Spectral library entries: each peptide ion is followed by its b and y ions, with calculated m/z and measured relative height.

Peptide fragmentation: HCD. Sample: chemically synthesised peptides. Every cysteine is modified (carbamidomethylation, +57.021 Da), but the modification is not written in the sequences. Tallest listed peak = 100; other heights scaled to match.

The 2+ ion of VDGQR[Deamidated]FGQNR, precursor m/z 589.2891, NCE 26
[
175.12/7 (y1)
215.10/16 (b2)
272.12/4 (b3)
289.16/14 (y2)
381.18/2 (b7^2+)
389.70/3 (y6^2+)
400.18/16 (b4)
417.22/7 (y3)
453.73/5 (y7^2+)
474.24/64 (y4)
482.24/11 (y8^2+)
539.75/17 (y9^2+)
557.27/6 (b5)
621.31/100 (y5)
704.34/3 (b6)
761.36/20 (b7)
778.40/28 (y6)
889.42/4 (b8)
906.45/3 (y7)
963.48/9 (y8)
1078.50/7 (y9)
]

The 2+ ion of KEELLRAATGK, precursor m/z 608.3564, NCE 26
[
147.11/47 (y1)
204.13/11 (y2)
258.14/31 (b2)
305.18/14 (y3)
387.19/5 (b3)
479.79/6 (y9^2+)
506.79/5 (b9^2+)
535.30/16 (b10^2+)
544.31/100 (y10^2+)
603.36/14 (y6)
613.36/4 (b5)
716.44/10 (y7)
829.53/4 (y8)
911.53/13 (b8)
958.57/33 (y9)
1012.58/11 (b9)
1087.61/50 (y10)
]

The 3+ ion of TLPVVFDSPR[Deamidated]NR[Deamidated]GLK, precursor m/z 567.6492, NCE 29
[
147.11/22 (y1)
215.14/100 (b2)
317.22/41 (y3)
421.75/96 (y7^2+)
588.35/97 (y5)
743.90/81 (y13^2+)
842.48/40 (y7)
929.52/15 (y8)
1044.54/19 (y9)
1191.61/20 (y10)
1290.68/12 (y11)
]

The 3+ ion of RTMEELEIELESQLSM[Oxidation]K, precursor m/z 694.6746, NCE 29
[
147.11/7 (y1)
294.15/8 (y2)
380.69/3 (b6^2+)
381.18/30 (y3)
389.20/1 (b3)
445.21/14 (b7^2+)
476.24/5 (y8^2+)
494.26/18 (y4)
501.75/10 (b8^2+)
518.24/5 (b4)
566.27/20 (b9^2+)
622.32/9 (y5)
622.81/6 (b10^2+)
647.28/25 (b5)
687.33/3 (b11^2+)
709.35/41 (y6)
760.37/30 (b6)
838.40/42 (y7)
851.42/4 (b14^2+)
889.41/100 (b7)
951.48/32 (y8)
1002.49/31 (b8)
1080.52/23 (y9)
1131.54/53 (b9)
1193.61/6 (y10)
1244.62/6 (b10)
1373.66/3 (b11)
]

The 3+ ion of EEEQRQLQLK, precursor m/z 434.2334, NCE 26
[
147.11/29 (y1)
251.17/1 (y4^2+)
259.09/4 (b2)
260.20/36 (y2)
388.26/17 (y3)
393.25/79 (y6^2+)
457.28/85 (y7^2+)
501.34/21 (y4)
521.25/81 (b8^2+)
521.80/100 (y8^2+)
577.79/33 (b9^2+)
586.33/25 (y9^2+)
629.40/10 (y5)
]

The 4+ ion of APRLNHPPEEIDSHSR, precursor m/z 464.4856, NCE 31
[
175.12/8 (y1)
200.11/29 (y3^2+)
243.62/81 (y4^2+)
262.15/38 (y2)
301.14/4 (y5^2+)
325.20/3 (b3)
345.20/24 (b6^2+)
357.17/11 (y9^3+)
357.68/5 (y6^2+)
381.20/1 (b10^3+)
389.52/86 (y10^3+)
393.72/6 (b7^2+)
399.21/19 (y3)
422.20/3 (y7^2+)
486.24/29 (y4)
486.72/5 (y8^2+)
506.77/18 (b9^2+)
510.91/2 (y13^3+)
535.25/61 (y9^2+)
552.33/26 (b5)
571.29/48 (b10^2+)
583.78/45 (y10^2+)
595.30/1 (y15^3+)
601.27/31 (y5)
627.83/8 (b11^2+)
685.35/31 (b12^2+)
689.38/100 (b6)
714.35/9 (y6)
728.86/3 (b13^2+)
843.40/14 (y7)
972.44/10 (y8)
1069.49/6 (y9)
]

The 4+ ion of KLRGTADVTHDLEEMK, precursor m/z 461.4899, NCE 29
[
147.11/38 (y1)
278.15/61 (y2)
360.54/6 (b10^3+)
371.71/12 (b7^2+)
398.88/28 (b11^3+)
407.20/7 (y3)
421.25/10 (b8^2+)
436.57/7 (b12^3+)
451.21/32 (y7^2+)
471.77/14 (b9^2+)
479.59/15 (b13^3+)
501.73/16 (y8^2+)
522.60/11 (b14^3+)
534.59/10 (y14^3+)
536.24/20 (y4)
540.30/2 (b10^2+)
551.27/16 (y9^2+)
566.28/10 (b15^3+)
572.29/100 (y15^3+)
597.81/25 (b11^2+)
608.78/17 (y10^2+)
644.30/5 (y11^2+)
649.32/28 (y5)
654.36/15 (b12^2+)
718.88/35 (b13^2+)
742.42/7 (b7)
764.35/54 (y6)
783.40/27 (b14^2+)
841.49/3 (b8)
901.41/9 (y7)
1002.46/3 (y8)
]

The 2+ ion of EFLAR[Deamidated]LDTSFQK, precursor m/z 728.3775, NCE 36
[
147.11/13 (y1)
275.17/23 (y2)
277.12/100 (b2)
390.20/25 (b3)
422.24/26 (y3)
461.24/4 (b4)
509.27/28 (y4)
610.32/48 (y5)
725.35/54 (y6)
838.43/81 (y7)
995.52/4 (y8)
1066.55/6 (y9)
]

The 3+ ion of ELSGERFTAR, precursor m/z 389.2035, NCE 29
[
175.12/5 (y1)
246.16/2 (y2)
325.69/7 (y5^2+)
347.20/4 (y3)
390.21/7 (y6^2+)
418.72/37 (y7^2+)
462.24/100 (y8^2+)
494.27/5 (y4)
518.78/5 (y9^2+)
819.40/1 (b7)
]

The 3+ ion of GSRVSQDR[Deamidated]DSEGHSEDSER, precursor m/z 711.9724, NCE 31
[
175.12/24 (y1)
301.16/6 (b3)
391.19/43 (y3)
400.23/3 (b4)
430.18/41 (y7^2+)
458.69/38 (y8^2+)
487.26/3 (b5)
506.22/13 (y4)
523.21/9 (y9^2+)
566.73/57 (y10^2+)
615.32/11 (b6)
624.24/63 (y11^2+)
635.26/18 (y5)
702.78/11 (y12^2+)
706.81/8 (b13^2+)
722.30/100 (y6)
730.35/47 (b7)
750.33/6 (b14^2+)
824.33/2 (y14^2+)
859.35/21 (y7)
867.84/2 (y15^2+)
872.36/9 (b16^2+)
887.43/3 (b8)
916.38/33 (y8)
917.38/12 (y16^2+)
980.40/2 (b18^2+)
1002.46/18 (b9)
1045.42/8 (y9)
1089.49/2 (b10)
1132.45/15 (y10)
1218.53/10 (b11)
1247.48/17 (y11)
1275.56/12 (b12)
]

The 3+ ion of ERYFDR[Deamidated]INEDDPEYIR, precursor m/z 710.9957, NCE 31
[
175.12/12 (y1)
286.15/5 (b2)
288.20/6 (y2)
339.18/24 (y5^2+)
434.70/1 (b6^2+)
451.27/13 (y3)
580.31/8 (y4)
596.28/8 (b4)
677.36/100 (y5)
710.84/9 (y11^2+)
792.39/22 (y6)
868.39/23 (b6)
907.42/28 (y7)
981.48/11 (b7)
1036.46/17 (y8)
1095.52/2 (b8)
1150.50/27 (y9)
]

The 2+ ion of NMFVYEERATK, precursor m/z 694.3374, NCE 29
[
147.11/6 (y1)
246.09/52 (b2)
248.16/4 (y2)
319.20/3 (y3)
393.16/73 (b3)
448.73/4 (y7^2+)
475.30/7 (y4)
492.23/12 (b4)
498.26/6 (y8^2+)
571.80/44 (y9^2+)
604.34/16 (y5)
637.32/15 (y10^2+)
733.38/23 (y6)
896.45/100 (y7)
995.52/71 (y8)
1069.48/3 (b8)
1140.51/3 (b9)
1142.58/65 (y9)
1241.56/5 (b10)
]